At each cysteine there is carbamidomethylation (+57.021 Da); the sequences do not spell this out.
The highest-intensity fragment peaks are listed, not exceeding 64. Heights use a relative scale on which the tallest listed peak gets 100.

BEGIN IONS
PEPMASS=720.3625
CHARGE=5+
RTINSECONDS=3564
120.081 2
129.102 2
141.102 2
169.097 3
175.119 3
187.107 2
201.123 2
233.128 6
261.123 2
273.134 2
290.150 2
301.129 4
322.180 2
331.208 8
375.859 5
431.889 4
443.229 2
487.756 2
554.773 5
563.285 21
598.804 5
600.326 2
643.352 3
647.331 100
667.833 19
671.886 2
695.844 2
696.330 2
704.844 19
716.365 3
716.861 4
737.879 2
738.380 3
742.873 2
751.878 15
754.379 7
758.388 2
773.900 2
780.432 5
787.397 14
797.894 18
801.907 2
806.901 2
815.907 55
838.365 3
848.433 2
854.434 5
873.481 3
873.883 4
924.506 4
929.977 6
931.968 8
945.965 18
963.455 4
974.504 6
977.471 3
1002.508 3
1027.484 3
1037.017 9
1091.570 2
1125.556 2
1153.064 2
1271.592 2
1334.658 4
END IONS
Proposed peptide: RLEWLQQHGGEPAAGPYLSVDPAPPAEERDVGR (strong)
Modifications: none
Formula: C158H241N47O50
Theoretical neutral mass: 3596.7760 Da
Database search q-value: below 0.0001
Protein match: Deoxyhypusine hydroxylase (DOHH, Q9BU89)
Precursor neutral mass: 3596.776 Da
Matched peaks:
- 647.331: y12++
- 815.907: b15++
- 563.285: y10++
- 704.844: y13++
- 667.833: b11++
- 797.894: y15++
- 945.965: b17++
- 751.878: b13++
- 787.397: b14++
- 1037.017: b19-H2O++
- 331.208: y3+
- 754.379: y14++
- 233.128: internal PY-CO
- 554.773: y10-NH3++
- 375.859: y10+++
- 598.804: y11++
- 854.434: y16++
- 431.889: y12+++
- 1334.658: b11+
- 716.861: b12++ 13C
- 175.119: y1+
- 1002.508: b18++
- 716.365: b12++
- 169.097: internal PA
- 261.123: internal PY
- 201.123: internal LS
- 141.102: internal PA-CO
- 695.844: y13-H2O++
- 1091.570: b8+
- 1153.064: b21++
- 742.873: b13-H2O++
- 187.107: internal SV
- 1125.556: y10+
- 696.330: y13-NH3++
- 806.901: b15-H2O++

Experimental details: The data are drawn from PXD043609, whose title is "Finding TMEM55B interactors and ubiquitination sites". In terms of species, the sample is from Homo sapiens. Experimental condition: strain: U2OS; material: cells; genotype: overexpression of TMEM55B-GFP; extract: GFP immunoprecipitation, gel bands. Digestion enzyme: trypsin. How were the spectra acquired? On Orbitrap Fusion Lumos, using HCD.